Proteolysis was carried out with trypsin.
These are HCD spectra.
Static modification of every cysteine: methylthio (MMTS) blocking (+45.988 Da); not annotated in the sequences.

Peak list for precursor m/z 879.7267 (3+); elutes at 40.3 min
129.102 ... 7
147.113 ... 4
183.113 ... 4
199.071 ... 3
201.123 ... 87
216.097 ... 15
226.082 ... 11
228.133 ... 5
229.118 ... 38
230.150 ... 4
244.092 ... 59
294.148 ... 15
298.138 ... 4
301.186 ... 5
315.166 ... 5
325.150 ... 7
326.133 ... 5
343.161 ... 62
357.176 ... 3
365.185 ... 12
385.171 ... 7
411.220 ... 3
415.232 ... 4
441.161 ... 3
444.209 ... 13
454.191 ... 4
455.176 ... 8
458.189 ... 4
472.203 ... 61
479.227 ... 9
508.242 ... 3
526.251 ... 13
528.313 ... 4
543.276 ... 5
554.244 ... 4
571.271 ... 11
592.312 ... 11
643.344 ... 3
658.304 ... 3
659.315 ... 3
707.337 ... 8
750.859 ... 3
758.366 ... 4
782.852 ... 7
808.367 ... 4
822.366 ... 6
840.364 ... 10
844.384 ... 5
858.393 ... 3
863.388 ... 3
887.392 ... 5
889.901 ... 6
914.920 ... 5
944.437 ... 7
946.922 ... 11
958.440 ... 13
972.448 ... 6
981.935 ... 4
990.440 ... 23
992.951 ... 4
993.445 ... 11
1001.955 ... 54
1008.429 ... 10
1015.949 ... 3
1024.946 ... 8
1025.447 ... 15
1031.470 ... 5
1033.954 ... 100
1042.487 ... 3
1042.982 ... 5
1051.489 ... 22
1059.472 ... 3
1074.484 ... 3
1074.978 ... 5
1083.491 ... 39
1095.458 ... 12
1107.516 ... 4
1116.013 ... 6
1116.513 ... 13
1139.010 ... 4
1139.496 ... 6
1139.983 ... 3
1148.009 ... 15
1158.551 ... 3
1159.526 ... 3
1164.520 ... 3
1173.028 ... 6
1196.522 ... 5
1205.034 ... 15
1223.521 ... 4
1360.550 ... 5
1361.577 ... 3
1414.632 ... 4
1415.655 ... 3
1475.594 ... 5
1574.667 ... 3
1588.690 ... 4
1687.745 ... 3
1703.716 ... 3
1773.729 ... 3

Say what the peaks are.
y1-H2O = 129.102; y1 = 147.113; a2 = 201.123; int(QS) = 216.097; int(NE-H2O) = 226.082; int(LN) = 228.133; b2 = 229.118; y2-CH4SO = 230.150; int(NE) = 244.092; y2 = 294.148; y3-CH4SO = 301.186; a3 = 315.166; b3-H2O = 325.150; b3-NH3 = 326.133; b3 = 343.161; int(LNE) = 357.176; y3 = 365.185; y4-CH4SO = 415.232; a4 = 444.209; b4-H2O = 454.191; b4-NH3 = 455.176; int(DDLN) = 458.189; b4 = 472.203; y4 = 479.227; y5-CH4SO = 528.313; a5 = 543.276; b5-NH3 = 554.244; b5 = 571.271; y5 = 592.312; y6-CH4SO = 643.344; b6 = 658.304; y6 = 707.337; y14-CH4SO 2+ = 750.859; y7-CH4SO = 758.366; y14 2+ = 782.852; y15-CH4SO 2+ = 808.367; y7 = 822.366; y15 2+ = 840.364; parent-CH4SO 3+ = 858.393; y16 2+ = 889.901; y17-CH4SO 2+ = 914.920; y9-CH4SO = 944.437; y17 2+ = 946.922; b9 = 958.440; y18 2+ = 990.440; y19-CH4SO 2+ = 1001.955; y9 = 1008.429; y19-H2O 2+ = 1024.946; y19-NH3 2+ = 1025.447; y19 2+ = 1033.954; y20-CH4SO 2+ = 1051.489; y20-H2O 2+ = 1074.484; y20-NH3 2+ = 1074.978; y20 2+ = 1083.491; y10 = 1095.458; y21-CH4SO 2+ = 1116.013; y21-CH4SO 2+ M+1 = 1116.513; y21-H2O 2+ = 1139.010; y21-NH3 2+ = 1139.496; y21 2+ = 1148.009; y11-CH4SO = 1159.526; y22-CH4SO 2+ = 1173.028; y22-NH3 2+ = 1196.522; y22 2+ = 1205.034; y11 = 1223.521

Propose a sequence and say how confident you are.
DLNEVSSNVDRGQQSGEDDLNAM[+15.9949]K (prob. 99%)

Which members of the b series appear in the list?
b2, b3, b4, b5, b6 and b9.